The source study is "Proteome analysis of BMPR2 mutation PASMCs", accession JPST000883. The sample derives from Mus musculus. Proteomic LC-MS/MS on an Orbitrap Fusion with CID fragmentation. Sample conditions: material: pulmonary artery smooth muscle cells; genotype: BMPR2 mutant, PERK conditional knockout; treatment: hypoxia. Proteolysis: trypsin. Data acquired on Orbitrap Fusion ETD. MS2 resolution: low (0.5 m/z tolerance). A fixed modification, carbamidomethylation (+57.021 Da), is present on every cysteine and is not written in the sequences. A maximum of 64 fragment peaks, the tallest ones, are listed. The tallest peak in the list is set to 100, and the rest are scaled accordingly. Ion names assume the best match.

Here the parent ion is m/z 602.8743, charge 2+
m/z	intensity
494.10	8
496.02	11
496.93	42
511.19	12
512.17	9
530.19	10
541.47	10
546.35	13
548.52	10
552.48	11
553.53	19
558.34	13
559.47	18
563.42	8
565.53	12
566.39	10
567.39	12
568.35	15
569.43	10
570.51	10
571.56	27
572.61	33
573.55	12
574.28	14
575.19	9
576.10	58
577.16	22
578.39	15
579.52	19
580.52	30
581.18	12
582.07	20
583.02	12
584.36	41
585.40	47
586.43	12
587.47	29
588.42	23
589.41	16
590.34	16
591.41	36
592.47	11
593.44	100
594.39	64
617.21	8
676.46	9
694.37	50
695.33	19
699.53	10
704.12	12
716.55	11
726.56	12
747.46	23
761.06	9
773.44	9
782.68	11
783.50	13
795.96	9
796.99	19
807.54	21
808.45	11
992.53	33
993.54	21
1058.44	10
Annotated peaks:
m/z 694.37: y6
m/z 807.54: y7 +L
m/z 992.53: y9 +GQ
m/z 496.93: y9++
m/z 511.19: b5
m/z 590.34: b6-H2O
m/z 593.44: precursor-H2O++
m/z 695.33: y6 13C
m/z 808.45: y7 13C
m/z 993.54: y9 13C
Call: VIGQLPLHTVK (confidence 95%)
Formula: C56H97N15O14
Share of listed intensity explained: 26%
Bonds covered: 3 of 10
Species: Mus musculus
Measured neutral mass: 1203.734 Da